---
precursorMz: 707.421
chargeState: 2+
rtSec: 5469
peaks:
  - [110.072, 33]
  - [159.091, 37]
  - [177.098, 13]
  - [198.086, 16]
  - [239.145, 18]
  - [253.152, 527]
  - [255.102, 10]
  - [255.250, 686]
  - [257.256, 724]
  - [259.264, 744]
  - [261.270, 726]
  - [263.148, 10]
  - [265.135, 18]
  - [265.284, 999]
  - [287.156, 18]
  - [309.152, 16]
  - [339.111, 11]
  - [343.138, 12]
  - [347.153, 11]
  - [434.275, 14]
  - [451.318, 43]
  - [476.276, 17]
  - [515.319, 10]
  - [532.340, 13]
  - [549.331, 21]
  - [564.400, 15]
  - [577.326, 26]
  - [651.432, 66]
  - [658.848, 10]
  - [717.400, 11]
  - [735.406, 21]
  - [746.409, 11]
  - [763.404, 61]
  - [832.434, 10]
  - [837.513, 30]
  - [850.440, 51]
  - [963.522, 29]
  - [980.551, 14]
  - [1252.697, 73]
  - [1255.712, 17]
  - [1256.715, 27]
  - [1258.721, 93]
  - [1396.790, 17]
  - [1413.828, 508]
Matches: {"(tmtpro)-GNTWSLK(tmtpro)": 0.90}
Modified residues: a TMTpro tag on the N-terminus and a TMTpro tag on K7
Molecular formula: C52[13C]14H106N12[15N]4O17
Calculated monoisotopic mass: 1412.8273 Da
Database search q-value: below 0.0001
Species: Cricetulus griseus
Measured neutral mass: 1412.827 Da
Residues the ladder does not order: G1-N2
Assigned peaks: 451.32 = y1; 564.40 = y2; 651.43 = y3; 837.51 = y4; 476.28 = b2; 577.33 = b3; 763.40 = b4; 850.44 = b5; 963.52 = b6; 832.43 = b5-H2O; 549.33 = a3; 735.41 = a4; 1413.83 = precursor; 159.09 = imm. W

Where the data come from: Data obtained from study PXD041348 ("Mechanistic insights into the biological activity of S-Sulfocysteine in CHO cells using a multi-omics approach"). The sample comes from Cricetulus griseus. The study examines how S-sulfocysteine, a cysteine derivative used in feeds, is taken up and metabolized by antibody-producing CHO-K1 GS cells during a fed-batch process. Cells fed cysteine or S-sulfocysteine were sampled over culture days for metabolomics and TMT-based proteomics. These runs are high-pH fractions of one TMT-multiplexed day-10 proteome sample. Recorded for this sample: run type: fraction series; strain: CHO-K1 GS; material: cells; extract: tryptic peptides, high pH reversed-phase fraction; fraction: fraction 4. The protein sample was treated with trypsin for digestion. The peptides were measured on timsTOF Pro.